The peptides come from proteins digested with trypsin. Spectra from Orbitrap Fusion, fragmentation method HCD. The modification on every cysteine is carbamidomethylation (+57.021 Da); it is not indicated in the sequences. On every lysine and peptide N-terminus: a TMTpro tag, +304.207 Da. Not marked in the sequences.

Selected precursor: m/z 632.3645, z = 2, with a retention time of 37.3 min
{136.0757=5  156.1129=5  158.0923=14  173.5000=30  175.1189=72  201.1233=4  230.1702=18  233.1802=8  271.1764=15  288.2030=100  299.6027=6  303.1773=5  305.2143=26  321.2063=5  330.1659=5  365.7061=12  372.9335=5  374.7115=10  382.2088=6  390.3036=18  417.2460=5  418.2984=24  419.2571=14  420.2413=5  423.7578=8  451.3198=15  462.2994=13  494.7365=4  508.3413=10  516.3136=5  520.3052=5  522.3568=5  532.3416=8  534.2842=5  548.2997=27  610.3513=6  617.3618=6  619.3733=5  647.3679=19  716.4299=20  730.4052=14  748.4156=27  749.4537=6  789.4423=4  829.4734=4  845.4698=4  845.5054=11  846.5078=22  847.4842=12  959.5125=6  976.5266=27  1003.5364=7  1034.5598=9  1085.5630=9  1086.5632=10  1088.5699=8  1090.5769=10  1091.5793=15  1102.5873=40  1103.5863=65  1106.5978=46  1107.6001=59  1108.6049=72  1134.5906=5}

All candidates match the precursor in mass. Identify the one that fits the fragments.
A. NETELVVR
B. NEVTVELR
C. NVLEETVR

Select B (NEVTVELR).

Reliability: 99%
Annotated peaks:
y1: 175.1189
y2: 288.2030
y3: 417.2460
y4: 516.3136
y5: 617.3618
y6: 716.4299
y7: 845.4698
b1: 419.2571
b2: 548.2997
b3: 647.3679
b4: 748.4156
b5: 847.4842
b6: 976.5266
y1-NH3: 158.0923
y2-NH3: 271.1764
b4-H2O: 730.4052
b5-H2O: 829.4734
a2: 520.3052
a3: 619.3733
int. EVT: 330.1659
whole tag: 305.2143